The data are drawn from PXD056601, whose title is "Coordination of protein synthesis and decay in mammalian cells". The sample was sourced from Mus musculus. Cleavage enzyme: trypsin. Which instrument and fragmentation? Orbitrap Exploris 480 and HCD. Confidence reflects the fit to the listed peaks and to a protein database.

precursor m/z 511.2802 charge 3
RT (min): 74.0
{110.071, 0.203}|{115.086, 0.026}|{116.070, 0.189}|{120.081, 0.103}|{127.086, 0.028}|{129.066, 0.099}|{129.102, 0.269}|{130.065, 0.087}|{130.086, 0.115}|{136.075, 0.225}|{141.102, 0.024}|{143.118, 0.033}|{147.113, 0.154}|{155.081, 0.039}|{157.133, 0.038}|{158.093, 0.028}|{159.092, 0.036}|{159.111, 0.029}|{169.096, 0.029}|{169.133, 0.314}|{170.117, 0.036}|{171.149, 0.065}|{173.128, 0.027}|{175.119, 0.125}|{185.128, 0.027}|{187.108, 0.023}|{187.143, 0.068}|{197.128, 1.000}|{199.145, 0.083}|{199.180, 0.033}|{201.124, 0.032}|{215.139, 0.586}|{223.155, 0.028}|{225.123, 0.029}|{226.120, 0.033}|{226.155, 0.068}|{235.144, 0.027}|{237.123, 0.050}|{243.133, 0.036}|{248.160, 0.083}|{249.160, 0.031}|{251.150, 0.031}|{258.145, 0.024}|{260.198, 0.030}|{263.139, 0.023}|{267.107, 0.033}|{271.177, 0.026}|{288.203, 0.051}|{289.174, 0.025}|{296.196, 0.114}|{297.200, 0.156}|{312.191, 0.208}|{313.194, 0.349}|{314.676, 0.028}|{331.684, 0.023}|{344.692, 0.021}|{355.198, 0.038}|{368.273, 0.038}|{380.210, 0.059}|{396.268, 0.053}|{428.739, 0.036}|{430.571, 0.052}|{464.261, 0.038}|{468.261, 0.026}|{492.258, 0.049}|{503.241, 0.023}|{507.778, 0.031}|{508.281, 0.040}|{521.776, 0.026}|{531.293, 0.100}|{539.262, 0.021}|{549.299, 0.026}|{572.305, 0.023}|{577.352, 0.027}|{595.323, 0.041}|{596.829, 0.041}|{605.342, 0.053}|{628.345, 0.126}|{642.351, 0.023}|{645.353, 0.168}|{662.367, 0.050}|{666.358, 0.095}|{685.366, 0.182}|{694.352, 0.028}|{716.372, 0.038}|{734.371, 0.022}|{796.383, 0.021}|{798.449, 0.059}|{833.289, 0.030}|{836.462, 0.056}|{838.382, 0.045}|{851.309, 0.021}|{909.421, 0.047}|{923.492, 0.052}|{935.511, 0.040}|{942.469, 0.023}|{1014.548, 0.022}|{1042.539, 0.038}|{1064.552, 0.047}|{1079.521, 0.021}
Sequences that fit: {"EIPKEHLGPPWTK": 0.99}
Mods: none
Formula: C72H110N18O19
Theoretical neutral mass: 1530.8195 Da
Mass error: -0.5 ppm
Matched intensity: 38%
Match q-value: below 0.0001
Measured neutral mass: 1530.819 Da
Order not fixed by the main ion series: E1-I2, P10-W11
Peaks accounted for: 147.113 [y1], 248.160 [y2], 531.293 [y4], 628.345 [y5], 314.676 [y5 2+], 685.366 [y6], 798.449 [y7], 935.511 [y8], 468.261 [y8 2+], 1064.552 [y9], 596.829 [y10 2+], 645.353 [y11 2+], 430.571 [y11 3+], 243.133 [b2], 129.102 [y1-H2O], 130.086 [y1-NH3], 116.070 [y2-NH3 2+], 225.123 [b2-H2O], 716.372 [b6-H2O], 215.139 [a2], 312.191 [a3], 355.198 [int PKE], 492.258 [int PKEH], 605.342 [int PKEHL], 110.071 [immonium H], 159.092 [immonium W]
Probable second peptide in the scan: VSGLAGSIYR, charge 2, m/z 511.79; its peaks: 175.119 [y1], 187.108 [b2], 572.305 [b7], 595.323 [y5], 666.358 [y6], 836.462 [y8], 923.492 [y9]